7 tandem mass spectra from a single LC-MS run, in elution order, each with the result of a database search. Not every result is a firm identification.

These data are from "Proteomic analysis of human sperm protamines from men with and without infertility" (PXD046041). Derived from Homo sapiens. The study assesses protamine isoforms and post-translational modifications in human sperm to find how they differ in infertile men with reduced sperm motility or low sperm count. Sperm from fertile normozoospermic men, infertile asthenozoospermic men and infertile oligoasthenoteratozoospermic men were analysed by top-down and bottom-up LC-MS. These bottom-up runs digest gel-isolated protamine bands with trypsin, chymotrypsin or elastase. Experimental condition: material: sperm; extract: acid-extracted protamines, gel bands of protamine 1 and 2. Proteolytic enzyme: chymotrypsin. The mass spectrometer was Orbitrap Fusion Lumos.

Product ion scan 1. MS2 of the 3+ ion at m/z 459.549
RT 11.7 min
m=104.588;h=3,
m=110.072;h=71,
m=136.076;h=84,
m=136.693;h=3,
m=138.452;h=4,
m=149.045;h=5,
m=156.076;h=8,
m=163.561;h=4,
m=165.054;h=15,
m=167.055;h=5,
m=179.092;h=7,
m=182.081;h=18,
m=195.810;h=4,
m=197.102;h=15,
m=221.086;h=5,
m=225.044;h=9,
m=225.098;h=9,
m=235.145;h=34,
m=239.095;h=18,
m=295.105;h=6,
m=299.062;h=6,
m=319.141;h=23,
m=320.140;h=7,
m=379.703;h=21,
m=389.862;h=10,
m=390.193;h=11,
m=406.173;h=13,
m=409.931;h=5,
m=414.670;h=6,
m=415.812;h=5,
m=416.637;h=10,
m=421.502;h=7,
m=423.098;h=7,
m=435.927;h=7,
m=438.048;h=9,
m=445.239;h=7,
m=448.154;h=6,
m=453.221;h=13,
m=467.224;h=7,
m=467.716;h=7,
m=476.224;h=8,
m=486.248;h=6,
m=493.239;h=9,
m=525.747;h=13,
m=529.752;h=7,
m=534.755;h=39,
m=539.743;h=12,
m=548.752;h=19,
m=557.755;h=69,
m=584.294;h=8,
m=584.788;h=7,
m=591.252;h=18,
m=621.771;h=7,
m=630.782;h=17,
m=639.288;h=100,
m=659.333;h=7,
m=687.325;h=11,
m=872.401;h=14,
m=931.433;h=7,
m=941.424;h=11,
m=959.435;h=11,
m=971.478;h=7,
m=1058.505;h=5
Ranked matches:
1) VYERTHGQSHY, probability 0.99
Monoisotopic mass: 1375.6269 Da; Specificity: one end was not made by the enzyme; Residues the ladder does not order: R4-H6, G7-Q8
Explained peaks:
  110.07 imm. H
  136.08 imm. Y
  182.08 y1
  197.10 int. SH-CO
  225.10 int. SH
  235.15 a2
  319.14 y2
  406.17 y3
  486.25 b8++
  493.24 y8++
  529.75 b9++
  548.75 y9-H2O++
  557.76 y9++
  591.25 y5
  630.78 y10-NH3++
  639.29 y10++
  971.48 b8
  1058.51 b9

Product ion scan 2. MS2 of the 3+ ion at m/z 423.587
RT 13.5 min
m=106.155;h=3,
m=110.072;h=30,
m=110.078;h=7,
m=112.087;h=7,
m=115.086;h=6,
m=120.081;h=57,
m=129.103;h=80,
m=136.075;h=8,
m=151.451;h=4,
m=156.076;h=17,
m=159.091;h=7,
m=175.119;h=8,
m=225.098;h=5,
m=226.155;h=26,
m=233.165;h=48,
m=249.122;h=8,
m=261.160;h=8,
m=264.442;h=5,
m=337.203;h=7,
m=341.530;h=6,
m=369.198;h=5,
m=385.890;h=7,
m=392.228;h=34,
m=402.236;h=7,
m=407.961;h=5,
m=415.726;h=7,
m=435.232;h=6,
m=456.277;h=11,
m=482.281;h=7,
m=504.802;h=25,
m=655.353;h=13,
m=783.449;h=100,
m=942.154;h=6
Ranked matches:
1) LFPKPQRPGTK, probability 0.90
Monoisotopic mass: 1267.7401 Da; Specificity: one end was not made by the enzyme; Residues the ladder does not order: L1-F2, P5-R7, P8-K11
Explained peaks:
  112.09 imm. R-NH3
  120.08 imm. F
  129.10 y1-H2O
  226.16 int. PK
  233.17 a2
  261.16 b2
  392.23 y7++
  402.24 y4
  456.28 y8++
  504.80 y9++
  783.45 y7

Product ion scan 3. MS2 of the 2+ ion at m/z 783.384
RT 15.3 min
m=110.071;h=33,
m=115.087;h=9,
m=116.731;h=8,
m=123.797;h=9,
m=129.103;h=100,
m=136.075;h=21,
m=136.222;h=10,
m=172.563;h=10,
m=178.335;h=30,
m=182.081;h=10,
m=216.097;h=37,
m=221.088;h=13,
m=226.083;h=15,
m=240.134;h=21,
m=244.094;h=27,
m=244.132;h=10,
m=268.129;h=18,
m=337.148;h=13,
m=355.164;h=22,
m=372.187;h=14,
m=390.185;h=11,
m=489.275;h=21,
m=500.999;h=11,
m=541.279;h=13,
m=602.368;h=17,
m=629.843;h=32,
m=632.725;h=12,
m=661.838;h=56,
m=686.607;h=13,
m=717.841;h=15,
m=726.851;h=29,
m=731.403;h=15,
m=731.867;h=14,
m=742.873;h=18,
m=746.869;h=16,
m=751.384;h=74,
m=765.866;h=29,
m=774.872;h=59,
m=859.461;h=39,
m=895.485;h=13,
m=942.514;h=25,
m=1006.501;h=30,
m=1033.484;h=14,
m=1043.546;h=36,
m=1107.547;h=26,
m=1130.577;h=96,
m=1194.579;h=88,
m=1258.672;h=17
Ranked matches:
1) NEKSTM[+15.9949]QELNSRL, probability 0.99
Monoisotopic mass: 1564.7515 Da; Specificity: one end was not made by the enzyme; Residues the ladder does not order: N1-E2, N10-R12
Explained peaks:
  216.10 a2
  226.08 b2-H2O
  244.09 b2
  355.16 b3-NH3
  372.19 b3
  489.28 y4
  602.37 y5
  629.84 y11-CH4SO++
  661.84 y11++
  717.84 b12++
  731.40 y6
  751.38 p-CH4SO++
  774.87 p-NH3++
  859.46 y7
  1006.50 y8
  1043.55 y9-CH4SO
  1107.55 y9
  1130.58 y10-CH4SO
  1194.58 y10
  1258.67 y11-CH4SO

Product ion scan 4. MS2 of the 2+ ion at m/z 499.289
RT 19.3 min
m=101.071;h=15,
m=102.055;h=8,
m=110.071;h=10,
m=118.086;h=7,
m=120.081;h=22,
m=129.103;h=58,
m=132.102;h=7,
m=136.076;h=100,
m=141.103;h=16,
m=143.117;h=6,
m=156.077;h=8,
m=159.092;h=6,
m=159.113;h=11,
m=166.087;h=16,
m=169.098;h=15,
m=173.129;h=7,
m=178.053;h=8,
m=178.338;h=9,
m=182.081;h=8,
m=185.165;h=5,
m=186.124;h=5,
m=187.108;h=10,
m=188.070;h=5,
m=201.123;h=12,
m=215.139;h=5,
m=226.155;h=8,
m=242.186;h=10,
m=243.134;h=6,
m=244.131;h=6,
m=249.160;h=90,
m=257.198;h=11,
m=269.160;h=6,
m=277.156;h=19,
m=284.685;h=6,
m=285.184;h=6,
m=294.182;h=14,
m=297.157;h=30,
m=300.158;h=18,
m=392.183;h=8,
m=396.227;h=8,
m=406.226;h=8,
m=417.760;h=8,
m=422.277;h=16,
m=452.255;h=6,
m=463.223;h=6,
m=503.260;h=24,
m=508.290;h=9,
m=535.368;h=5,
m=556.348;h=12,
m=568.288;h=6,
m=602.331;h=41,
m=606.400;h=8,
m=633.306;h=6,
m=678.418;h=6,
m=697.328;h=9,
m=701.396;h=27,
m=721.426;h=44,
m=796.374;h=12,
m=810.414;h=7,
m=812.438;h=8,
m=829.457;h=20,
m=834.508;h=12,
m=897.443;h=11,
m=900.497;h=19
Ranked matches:
1) YLDAIKKF, probability 0.99
Monoisotopic mass: 996.5644 Da; Specificity: one end was not made by the enzyme; Residues the ladder does not order: none
Explained peaks:
  120.08 imm. F
  136.08 imm. Y
  166.09 y1
  249.16 a2
  277.16 b2
  294.18 y2
  300.16 int. LDA
  392.18 b3
  417.76 y7++
  422.28 y3
  463.22 b4
  535.37 y4
  606.40 y5
  721.43 y6
  834.51 y7

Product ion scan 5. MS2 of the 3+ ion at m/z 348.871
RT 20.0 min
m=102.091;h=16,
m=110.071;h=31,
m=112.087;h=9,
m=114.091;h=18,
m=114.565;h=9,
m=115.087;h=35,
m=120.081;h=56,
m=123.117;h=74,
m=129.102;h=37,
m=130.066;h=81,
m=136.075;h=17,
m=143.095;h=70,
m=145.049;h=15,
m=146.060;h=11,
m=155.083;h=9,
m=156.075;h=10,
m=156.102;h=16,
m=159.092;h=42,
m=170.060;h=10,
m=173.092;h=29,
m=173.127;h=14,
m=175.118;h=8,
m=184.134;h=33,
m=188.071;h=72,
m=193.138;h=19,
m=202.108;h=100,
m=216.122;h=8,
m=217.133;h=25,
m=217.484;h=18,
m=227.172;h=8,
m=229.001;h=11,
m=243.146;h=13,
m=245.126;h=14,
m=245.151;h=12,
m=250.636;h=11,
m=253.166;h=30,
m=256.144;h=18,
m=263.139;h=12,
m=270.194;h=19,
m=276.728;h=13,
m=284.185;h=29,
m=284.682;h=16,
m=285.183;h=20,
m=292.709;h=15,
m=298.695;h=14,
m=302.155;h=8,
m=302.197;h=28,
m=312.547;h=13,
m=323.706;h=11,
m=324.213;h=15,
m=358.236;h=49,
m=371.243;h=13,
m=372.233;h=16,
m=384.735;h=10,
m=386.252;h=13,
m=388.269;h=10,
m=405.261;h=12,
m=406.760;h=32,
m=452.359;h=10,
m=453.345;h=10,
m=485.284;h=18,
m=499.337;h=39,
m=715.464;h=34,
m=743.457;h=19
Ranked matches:
1) IRTKPFPW, probability 0.85
Monoisotopic mass: 1043.5916 Da; Specificity: one end was not made by the enzyme; Residues the ladder does not order: I1-R2, P7-W8
Explained peaks:
  112.09 imm. R-NH3
  120.08 imm. F
  159.09 imm. W
  253.17 b2-NH3
  270.19 b2
  298.70 b5++
  302.16 y2
  371.24 b3
  372.23 b6++
  499.34 b4
  715.46 a6
  743.46 b6

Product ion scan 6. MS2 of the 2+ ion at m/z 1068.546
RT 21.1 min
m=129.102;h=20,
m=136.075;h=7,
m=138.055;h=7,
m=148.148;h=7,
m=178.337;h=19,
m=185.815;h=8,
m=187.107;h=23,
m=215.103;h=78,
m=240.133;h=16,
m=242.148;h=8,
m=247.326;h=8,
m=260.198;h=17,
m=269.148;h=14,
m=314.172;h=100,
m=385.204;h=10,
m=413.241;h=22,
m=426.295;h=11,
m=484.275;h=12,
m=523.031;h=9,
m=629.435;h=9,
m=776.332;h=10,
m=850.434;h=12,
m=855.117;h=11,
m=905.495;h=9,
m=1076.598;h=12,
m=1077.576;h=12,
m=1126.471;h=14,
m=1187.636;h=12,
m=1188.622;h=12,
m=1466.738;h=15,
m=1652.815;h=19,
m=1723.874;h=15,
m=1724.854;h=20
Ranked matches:
1) DVVVAGEFDQGSSSEKIQKL, probability 0.90
Monoisotopic mass: 2135.0746 Da; Specificity: one end was not made by the enzyme; Residues the ladder does not order: D1-V2, G6-E7, F8-Q10, G11-E15, K16-Q18, K19-L20
Explained peaks:
  187.11 a2
  215.10 b2
  242.15 int. IQ
  260.20 y2
  314.17 b3
  413.24 b4
  484.28 b5
  629.44 y5
  1076.60 y10
  1187.64 y11-NH3
  1466.74 y13
  1652.82 y15

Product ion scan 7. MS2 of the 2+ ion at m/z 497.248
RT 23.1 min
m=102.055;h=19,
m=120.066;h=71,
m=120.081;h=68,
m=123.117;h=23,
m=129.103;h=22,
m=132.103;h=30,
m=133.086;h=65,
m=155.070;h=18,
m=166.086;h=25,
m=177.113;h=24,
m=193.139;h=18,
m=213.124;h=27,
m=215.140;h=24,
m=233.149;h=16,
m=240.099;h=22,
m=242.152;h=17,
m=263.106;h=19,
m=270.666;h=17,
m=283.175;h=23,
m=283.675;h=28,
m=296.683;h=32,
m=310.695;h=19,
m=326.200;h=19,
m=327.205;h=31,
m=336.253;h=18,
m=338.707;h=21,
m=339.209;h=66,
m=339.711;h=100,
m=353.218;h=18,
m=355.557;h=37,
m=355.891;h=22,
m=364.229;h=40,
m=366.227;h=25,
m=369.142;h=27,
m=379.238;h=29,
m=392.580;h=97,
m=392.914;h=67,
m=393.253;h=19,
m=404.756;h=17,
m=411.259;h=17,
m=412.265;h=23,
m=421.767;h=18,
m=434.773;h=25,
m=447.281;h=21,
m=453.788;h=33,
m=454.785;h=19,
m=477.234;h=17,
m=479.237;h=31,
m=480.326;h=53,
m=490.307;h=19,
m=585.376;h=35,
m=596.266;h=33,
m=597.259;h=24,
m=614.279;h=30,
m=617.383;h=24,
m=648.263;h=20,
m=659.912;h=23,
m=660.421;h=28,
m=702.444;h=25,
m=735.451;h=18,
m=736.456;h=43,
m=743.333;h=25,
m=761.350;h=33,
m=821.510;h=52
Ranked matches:
1) QQEIDFLT, probability 0.60
Explained peaks:
  102.06 y1-H2O
  120.07 y1
  120.08 imm. F
  215.14 y2-H2O
  233.15 y2
  240.10 b2-NH3
  369.14 b3-NH3
  477.23 y4-H2O
  596.27 b5-H2O
  597.26 b5-NH3
  614.28 b5
  743.33 b6-H2O
  761.35 b6